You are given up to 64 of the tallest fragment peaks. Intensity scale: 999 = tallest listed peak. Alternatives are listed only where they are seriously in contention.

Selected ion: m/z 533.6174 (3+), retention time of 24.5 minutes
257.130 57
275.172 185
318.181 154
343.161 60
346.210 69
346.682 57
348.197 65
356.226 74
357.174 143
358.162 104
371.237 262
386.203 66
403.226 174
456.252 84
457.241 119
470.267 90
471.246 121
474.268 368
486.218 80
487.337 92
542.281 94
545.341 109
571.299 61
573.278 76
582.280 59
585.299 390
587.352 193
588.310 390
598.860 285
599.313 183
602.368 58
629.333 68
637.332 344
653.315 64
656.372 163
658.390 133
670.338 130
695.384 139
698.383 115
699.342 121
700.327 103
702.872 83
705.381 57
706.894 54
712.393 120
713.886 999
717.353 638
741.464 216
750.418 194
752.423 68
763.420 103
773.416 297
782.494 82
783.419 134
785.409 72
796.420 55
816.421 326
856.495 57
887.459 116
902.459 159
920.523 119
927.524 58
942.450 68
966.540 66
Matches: {"IQDLELAVENAQGAK": 0.99}
Modified residues: none | Formula: C68H115N19O25 | Mass error: -0.5 ppm | Intensity explained: 39% | Bond coverage: 10 of 14 | Taxon: Myxococcus xanthus | Residues whose order the peaks leave open: I1-D3, G13-K15
Marked peaks: y(3) = 275.17 | int. VEN = 343.16 | b(3) = 357.17 | int. DLE = 358.16 | y(4)-NH3 = 386.20 | y(4) = 403.23 | y(5)-NH3 = 457.24 | b(4) = 470.27 | int. DLEL = 471.25 | y(5) = 474.27 | int. QDLE = 486.22 | b(5)-NH3 = 582.28 | y(6) = 588.31 | b(5) = 599.31 | y(13)-H2O++ = 670.34 | y(7)-H2O = 699.34 | y(7)-NH3 = 700.33 | b(6) = 712.39 | y(7) = 717.35 | b(7) = 783.42 | y(8) = 816.42 | y(9) = 887.46
Probable second peptide in the scan: FGLIYAGAQK [z=2] - b(3) = 318.18 | y(3) = 346.21 | y(6) = 637.33 | y(7) = 750.42 | y(9) = 920.52

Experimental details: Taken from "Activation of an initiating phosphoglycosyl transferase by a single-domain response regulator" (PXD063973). Sample from Myxococcus xanthus DK 1622. Sample details: strain: DK1622 background; material: cells. Digested with trypsin. Spectra from Orbitrap Exploris 480, fragmentation method HCD.